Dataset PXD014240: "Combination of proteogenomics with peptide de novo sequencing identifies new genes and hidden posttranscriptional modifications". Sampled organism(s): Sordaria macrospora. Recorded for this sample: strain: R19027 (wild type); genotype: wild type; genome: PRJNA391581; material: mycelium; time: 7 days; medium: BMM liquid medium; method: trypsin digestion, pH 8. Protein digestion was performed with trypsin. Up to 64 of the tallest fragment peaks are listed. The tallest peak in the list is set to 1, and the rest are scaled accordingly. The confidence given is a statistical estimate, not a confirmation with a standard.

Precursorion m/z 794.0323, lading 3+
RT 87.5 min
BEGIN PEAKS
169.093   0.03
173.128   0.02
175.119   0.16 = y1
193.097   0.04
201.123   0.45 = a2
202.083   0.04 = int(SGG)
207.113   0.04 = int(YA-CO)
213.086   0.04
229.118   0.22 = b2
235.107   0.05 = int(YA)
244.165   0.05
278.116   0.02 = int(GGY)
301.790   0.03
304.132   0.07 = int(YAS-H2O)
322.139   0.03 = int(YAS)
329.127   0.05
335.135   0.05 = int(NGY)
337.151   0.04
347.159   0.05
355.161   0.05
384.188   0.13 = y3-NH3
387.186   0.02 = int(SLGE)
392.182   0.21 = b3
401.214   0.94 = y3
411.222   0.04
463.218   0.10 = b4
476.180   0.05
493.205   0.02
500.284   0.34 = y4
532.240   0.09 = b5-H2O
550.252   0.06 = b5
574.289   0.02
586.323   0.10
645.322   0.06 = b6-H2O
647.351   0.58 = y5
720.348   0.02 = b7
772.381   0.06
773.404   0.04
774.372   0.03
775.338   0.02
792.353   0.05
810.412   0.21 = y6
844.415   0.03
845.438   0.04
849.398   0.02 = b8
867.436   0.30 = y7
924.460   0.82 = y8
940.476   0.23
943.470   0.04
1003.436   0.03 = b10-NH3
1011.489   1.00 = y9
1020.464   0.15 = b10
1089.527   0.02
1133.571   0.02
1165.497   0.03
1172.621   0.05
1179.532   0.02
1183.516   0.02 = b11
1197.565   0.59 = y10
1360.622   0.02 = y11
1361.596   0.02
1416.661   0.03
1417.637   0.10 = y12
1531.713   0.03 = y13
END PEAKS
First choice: DIYASLGENGYWSGGYFVPER (confident, 99%)
Error: -2.4 ppm
Protein: DUF676 domain-containing protein (SMACR_07853, A0A8S8ZFI6)
Species: Sordaria macrospora
Neutral mass: 2379.075 Da